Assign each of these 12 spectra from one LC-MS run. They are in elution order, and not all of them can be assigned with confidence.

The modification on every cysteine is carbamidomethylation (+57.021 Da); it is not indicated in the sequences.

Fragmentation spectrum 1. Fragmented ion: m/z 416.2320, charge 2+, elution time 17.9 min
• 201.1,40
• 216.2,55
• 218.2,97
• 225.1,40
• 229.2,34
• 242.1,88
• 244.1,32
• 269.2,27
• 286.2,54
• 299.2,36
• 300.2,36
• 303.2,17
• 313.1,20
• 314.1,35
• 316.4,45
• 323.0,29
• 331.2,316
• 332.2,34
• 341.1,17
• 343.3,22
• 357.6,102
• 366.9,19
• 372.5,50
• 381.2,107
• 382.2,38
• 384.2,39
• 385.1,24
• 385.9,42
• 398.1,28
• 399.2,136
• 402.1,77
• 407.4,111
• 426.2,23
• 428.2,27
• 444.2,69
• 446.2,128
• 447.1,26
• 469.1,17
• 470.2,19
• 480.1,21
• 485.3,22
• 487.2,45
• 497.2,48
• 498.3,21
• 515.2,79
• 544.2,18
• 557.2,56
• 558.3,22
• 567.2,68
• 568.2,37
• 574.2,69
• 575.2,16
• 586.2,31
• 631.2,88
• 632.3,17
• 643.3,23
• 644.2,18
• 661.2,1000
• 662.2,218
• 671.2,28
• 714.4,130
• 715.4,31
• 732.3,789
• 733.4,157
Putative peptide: VASQDLAK [0.98]
Peaks accounted for:
201.1  y2-17
218.2  y2
313.1  y3-18
314.1  y3-17
331.2  y3
357.6  y7-18^2
407.4  p-18^2
428.2  y4-18
446.2  y4
447.1  y4 iso1
557.2  y5-17
558.3  y5-17 iso1
574.2  y5
575.2  y5 iso1
643.3  y6-18
661.2  y6
662.2  y6 iso1
714.4  y7-18
732.3  y7
733.4  y7 iso1

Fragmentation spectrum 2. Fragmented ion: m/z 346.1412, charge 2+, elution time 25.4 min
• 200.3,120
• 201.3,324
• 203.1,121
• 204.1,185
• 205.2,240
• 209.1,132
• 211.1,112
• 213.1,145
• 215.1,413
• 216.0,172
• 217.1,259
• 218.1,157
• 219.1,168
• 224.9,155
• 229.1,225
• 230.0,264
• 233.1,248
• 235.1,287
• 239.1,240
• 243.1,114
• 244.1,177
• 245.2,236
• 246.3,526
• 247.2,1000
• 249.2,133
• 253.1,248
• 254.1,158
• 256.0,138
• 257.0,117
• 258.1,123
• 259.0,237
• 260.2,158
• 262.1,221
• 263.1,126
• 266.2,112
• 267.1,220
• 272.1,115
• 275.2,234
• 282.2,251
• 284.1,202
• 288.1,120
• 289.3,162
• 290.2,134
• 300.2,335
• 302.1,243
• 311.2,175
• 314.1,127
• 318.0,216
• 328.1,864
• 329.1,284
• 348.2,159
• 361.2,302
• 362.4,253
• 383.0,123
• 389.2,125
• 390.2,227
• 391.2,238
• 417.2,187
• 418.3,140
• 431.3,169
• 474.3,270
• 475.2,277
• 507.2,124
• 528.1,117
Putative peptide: none found

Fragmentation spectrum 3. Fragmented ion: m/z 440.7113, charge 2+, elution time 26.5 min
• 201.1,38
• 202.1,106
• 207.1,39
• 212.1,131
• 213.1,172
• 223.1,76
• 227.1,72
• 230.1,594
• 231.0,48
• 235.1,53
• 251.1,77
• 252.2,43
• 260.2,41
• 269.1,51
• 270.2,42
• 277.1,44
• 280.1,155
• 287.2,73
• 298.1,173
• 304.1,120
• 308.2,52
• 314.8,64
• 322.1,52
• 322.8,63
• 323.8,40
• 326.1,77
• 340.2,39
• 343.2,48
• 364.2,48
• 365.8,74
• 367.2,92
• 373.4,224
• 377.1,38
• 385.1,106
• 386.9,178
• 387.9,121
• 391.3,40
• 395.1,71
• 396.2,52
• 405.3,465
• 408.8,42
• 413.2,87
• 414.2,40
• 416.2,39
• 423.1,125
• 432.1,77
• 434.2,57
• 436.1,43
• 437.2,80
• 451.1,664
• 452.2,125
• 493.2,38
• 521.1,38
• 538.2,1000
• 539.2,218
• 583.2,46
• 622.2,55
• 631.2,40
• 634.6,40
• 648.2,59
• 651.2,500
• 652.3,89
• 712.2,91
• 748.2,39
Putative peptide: DNLSFER [0.70]; else something unlisted [0.30]
Peaks accounted for:
202.1  a2
212.1  b2-18
213.1  b2-17
230.1  b2
304.1  y2
343.2  b3
413.2  b4-17
451.1  y3
452.2  y3 iso1
538.2  y4
539.2  y4 iso1
651.2  y5
652.3  y5 iso1

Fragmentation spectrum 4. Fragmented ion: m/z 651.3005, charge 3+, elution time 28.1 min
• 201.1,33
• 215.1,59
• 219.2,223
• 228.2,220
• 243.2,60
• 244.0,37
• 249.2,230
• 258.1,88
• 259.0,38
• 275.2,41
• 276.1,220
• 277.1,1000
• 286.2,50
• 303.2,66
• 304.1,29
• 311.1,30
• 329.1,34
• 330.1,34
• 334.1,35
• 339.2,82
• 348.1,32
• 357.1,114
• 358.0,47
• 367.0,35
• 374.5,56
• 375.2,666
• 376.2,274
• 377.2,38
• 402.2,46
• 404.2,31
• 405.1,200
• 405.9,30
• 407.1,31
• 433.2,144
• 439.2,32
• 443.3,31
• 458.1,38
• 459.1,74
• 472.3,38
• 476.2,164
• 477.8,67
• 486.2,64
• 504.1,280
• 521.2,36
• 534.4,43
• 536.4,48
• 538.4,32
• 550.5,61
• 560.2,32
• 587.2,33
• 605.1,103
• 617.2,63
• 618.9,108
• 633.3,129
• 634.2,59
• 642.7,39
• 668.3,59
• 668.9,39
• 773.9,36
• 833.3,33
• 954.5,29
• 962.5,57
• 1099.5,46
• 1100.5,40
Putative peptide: ANGIEETYITGDAPDEEK [0.35]; else something unlisted [0.65]
Peaks accounted for:
215.1  a3
243.2  b3
258.1  y2-18
276.1  y2
339.2  b4-17
405.1  y3
405.9  y3 iso1
617.2  y5
633.3  b12^2
668.3  b13^2

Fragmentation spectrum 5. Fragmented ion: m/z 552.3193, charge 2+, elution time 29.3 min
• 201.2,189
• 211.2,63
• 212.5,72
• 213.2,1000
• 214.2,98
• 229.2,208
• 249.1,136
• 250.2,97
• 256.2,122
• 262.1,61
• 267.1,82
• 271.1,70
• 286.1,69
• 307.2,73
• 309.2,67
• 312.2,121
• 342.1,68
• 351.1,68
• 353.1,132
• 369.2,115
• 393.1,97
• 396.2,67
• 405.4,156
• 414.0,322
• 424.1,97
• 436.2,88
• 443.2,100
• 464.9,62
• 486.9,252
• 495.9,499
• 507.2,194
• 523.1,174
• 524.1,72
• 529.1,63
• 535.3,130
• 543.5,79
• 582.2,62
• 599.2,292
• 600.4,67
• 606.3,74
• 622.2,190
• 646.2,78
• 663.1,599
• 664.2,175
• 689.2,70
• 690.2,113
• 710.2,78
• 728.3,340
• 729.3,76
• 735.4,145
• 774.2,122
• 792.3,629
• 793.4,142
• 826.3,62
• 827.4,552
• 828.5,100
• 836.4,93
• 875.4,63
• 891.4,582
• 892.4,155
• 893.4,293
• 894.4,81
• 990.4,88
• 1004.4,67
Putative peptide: LPGTLVSSTTK [0.95]
Peaks accounted for:
211.2  b2
262.1  y5^2
351.1  b4-18
369.2  b4
436.2  y4
495.9  y10^2
523.1  y5
524.1  y5 iso1
622.2  y6
735.4  y7
836.4  y8
875.4  y9-18
893.4  y9
894.4  y9 iso1
990.4  y10

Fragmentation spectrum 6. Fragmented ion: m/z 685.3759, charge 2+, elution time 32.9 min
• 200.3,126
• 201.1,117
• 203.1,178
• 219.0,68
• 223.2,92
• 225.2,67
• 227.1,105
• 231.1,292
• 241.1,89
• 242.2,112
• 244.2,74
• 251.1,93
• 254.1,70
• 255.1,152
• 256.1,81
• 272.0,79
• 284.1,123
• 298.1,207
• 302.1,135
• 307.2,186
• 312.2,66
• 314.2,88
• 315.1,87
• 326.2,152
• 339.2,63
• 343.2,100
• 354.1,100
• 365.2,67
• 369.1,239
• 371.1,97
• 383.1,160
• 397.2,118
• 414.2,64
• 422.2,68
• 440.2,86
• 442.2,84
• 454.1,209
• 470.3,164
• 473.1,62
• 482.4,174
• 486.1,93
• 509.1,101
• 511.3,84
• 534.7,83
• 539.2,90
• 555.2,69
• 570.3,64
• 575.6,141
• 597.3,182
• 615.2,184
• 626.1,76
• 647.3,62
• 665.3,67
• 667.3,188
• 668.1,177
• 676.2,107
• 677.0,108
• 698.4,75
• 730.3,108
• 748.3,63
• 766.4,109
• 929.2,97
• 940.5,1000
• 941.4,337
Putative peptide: none found

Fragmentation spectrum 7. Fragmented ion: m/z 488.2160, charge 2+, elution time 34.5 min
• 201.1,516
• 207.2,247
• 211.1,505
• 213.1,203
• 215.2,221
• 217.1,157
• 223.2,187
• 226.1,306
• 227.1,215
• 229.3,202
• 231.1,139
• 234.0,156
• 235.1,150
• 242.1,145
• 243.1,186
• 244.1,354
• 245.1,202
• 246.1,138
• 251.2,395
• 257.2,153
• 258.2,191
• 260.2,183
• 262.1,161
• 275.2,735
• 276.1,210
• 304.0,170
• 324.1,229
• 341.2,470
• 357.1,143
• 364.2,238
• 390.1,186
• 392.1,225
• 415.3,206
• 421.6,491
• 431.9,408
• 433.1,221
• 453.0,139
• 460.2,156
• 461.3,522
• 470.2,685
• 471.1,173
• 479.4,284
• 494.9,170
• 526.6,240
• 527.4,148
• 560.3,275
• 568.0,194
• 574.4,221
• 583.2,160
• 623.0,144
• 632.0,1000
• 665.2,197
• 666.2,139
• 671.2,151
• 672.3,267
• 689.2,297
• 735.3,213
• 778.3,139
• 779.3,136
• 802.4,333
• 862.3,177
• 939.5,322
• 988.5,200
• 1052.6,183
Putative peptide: not identified

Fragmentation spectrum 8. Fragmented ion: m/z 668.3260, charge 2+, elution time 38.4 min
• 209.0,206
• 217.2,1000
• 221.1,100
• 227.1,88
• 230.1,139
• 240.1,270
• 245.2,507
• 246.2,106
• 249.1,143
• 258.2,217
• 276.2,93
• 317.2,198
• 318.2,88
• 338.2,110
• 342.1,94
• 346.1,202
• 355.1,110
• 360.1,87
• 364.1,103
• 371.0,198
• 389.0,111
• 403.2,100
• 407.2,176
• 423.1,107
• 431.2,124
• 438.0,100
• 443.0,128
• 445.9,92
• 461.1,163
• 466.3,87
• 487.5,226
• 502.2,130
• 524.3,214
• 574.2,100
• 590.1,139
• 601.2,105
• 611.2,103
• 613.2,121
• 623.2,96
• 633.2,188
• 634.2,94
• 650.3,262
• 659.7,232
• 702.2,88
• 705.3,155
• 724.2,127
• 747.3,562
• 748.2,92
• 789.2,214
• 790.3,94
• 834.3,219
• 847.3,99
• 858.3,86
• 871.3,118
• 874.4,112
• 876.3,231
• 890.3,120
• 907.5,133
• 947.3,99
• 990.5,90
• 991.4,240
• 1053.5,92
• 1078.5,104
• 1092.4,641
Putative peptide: EQMIEMTLQGR [0.80]; else something unlisted [0.20]
Peaks accounted for:
230.1  a2
240.1  b2-18
258.2  b2
342.1  y3-18
360.1  y3
371.0  b3-18
389.0  b3
502.2  b4
574.2  y5
613.2  b5-18
705.3  y6
834.3  y7
947.3  y8
1078.5  y9

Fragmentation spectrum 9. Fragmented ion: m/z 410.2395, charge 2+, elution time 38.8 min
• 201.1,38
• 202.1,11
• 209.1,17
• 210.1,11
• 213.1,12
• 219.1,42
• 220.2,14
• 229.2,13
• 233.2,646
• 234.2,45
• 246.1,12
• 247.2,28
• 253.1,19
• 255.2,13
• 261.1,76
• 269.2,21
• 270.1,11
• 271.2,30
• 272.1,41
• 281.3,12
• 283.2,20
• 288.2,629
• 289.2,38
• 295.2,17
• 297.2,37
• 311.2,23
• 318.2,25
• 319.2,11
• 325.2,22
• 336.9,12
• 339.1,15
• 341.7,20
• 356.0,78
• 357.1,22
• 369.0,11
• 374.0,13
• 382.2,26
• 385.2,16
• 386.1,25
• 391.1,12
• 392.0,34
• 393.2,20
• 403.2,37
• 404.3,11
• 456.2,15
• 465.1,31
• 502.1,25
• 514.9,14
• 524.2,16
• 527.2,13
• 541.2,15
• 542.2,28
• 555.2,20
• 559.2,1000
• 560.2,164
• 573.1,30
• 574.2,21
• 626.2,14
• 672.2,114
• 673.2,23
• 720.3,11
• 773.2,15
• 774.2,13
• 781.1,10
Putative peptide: FIGVDLR [0.85]; else something unlisted [0.15]
Peaks accounted for:
233.2  a2
261.1  b2
288.2  y2
318.2  b3
386.1  y3-17
403.2  y3
404.3  y3 iso1
502.1  y4
542.2  y5-17
559.2  y5
560.2  y5 iso1
672.2  y6
673.2  y6 iso1

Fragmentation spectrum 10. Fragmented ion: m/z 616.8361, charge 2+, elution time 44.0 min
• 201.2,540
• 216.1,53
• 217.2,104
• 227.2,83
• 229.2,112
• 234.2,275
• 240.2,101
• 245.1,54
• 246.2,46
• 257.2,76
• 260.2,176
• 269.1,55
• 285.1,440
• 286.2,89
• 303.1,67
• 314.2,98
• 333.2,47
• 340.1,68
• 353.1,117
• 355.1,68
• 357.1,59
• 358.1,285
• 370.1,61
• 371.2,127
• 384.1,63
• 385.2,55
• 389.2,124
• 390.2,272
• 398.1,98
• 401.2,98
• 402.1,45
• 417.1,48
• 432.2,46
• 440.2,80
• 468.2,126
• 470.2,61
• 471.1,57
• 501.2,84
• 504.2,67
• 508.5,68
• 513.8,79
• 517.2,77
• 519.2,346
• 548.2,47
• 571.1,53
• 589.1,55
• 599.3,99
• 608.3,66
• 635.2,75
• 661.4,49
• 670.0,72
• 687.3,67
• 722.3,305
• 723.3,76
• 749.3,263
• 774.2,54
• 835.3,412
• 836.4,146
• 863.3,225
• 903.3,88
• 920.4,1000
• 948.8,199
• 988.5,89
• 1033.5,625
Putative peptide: GNLILSSFPER [0.80]; else something unlisted [0.20]
Peaks accounted for:
257.2  a3
285.1  b3
370.1  a4
384.1  y3-17
398.1  b4
401.2  y3
548.2  y4
635.2  y5
722.3  y6
723.3  y6 iso1
835.3  y7
836.4  y7 iso1

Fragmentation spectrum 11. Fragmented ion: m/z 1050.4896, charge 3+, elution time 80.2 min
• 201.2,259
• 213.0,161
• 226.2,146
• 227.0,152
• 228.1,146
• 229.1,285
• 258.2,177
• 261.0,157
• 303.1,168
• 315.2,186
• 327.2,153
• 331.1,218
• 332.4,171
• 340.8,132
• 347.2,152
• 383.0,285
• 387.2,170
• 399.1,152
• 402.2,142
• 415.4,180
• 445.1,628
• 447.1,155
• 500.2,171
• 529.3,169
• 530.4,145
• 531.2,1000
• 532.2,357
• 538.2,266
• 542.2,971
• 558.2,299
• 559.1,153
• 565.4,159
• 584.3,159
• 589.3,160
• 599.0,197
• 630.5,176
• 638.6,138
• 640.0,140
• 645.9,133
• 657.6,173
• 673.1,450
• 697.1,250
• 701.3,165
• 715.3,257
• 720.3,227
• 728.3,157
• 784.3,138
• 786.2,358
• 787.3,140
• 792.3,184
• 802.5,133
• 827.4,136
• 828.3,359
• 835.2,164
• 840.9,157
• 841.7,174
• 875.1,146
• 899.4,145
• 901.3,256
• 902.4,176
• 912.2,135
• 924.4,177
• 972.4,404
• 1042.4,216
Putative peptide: unassigned

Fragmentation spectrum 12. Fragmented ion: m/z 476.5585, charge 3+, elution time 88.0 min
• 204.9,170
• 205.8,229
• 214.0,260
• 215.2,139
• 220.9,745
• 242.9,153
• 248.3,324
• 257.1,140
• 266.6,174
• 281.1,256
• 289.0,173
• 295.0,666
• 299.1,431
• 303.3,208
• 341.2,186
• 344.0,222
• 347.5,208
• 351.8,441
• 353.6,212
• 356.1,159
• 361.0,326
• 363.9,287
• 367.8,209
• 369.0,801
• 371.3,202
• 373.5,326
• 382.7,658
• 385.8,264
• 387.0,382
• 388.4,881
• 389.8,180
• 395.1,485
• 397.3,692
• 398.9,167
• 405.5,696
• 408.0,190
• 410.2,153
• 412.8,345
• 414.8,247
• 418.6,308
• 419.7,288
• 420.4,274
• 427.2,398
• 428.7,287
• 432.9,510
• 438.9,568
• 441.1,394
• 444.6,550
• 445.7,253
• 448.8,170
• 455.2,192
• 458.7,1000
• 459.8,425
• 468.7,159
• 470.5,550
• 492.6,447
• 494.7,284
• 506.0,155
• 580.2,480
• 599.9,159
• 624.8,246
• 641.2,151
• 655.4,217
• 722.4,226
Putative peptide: no reliable match

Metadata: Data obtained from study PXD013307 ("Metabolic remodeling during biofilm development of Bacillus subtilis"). Organism of origin: Bacillus subtilis subsp. subtilis NCIB 3610 = ATCC 6051 = DSM 10. Conditions of this sample: strain: NCIB 3610; material: pellicle biofilm cells; time: 28 h. Proteins were digested with trypsin. Which fragmentation method? HCD. Fragment masses are of low resolution, good to about 0.5 m/z.